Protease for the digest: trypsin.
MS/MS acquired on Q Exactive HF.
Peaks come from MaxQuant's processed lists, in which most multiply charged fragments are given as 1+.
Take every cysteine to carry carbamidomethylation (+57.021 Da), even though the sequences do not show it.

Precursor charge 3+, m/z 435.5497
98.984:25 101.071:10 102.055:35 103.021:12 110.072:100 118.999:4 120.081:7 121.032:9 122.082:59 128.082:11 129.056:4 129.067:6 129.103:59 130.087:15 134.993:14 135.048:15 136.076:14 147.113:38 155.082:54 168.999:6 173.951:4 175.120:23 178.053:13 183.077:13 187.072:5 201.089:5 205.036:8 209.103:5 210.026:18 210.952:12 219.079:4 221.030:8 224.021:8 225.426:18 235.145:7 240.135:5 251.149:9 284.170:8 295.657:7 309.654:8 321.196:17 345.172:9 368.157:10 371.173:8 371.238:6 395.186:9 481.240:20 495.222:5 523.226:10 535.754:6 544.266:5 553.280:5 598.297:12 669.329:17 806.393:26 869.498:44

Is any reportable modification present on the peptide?
Negative.

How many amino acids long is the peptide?
It contains 12 residues.

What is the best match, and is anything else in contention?
1. QAEGIHAAENHK | 99%

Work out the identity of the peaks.
m/z 147.113: y1 +K
m/z 284.170: y2 +H
m/z 598.297: y5 +AEN
m/z 669.329: y6 +A
m/z 806.393: y7 +H
m/z 553.280: y10++ +EGI
m/z 129.103: y1-H2O
m/z 130.087: y1-NH3
m/z 395.186: y7-NH3++
m/z 544.266: y10-H2O++
m/z 183.077: b2-NH3
m/z 368.157: b4-H2O
m/z 481.240: b5-H2O
m/z 309.654: b6-H2O++
m/z 345.172: b7-H2O++
m/z 101.071: a1
m/z 102.055: immonium E
m/z 110.072: immonium H

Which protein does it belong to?
Uncharacterized protein YGR130C (YGR130C, P53278, Saccharomyces cerevisiae), residues 774 to 785.

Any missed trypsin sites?
No, none.